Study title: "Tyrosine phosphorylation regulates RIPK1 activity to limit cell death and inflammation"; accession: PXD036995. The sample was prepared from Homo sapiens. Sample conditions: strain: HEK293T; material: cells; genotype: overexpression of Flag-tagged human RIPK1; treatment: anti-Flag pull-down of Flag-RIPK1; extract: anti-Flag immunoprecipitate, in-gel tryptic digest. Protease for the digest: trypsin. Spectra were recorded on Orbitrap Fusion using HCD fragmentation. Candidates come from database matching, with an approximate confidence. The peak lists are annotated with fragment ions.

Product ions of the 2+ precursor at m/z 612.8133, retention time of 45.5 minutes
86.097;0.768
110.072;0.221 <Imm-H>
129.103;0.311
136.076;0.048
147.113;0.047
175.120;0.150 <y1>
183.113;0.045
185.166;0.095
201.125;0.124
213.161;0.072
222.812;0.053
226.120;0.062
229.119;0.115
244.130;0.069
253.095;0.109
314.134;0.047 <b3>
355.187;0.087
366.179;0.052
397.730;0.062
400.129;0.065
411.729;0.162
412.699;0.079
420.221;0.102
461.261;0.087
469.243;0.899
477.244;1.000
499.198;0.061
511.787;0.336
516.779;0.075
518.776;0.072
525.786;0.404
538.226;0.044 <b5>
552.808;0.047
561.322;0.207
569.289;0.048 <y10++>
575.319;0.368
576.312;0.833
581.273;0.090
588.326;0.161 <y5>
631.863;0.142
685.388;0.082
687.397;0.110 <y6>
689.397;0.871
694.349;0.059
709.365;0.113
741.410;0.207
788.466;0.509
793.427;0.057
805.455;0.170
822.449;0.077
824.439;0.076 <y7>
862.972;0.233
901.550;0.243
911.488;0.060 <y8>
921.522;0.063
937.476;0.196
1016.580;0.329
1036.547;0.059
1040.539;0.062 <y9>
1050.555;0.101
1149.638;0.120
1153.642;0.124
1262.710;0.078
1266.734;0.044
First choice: SPESHVGVAWR (confidence 90%)
Molecular formula: C54H81N17O16
Error: +6.0 ppm
Explained intensity: 8%
Backbone bonds with an ion: 7 of 10
From protein: Cystathionine beta-synthase (CBS, P35520)
Neutral mass: 1223.612 Da
Residues whose order the peaks leave open: G7-W10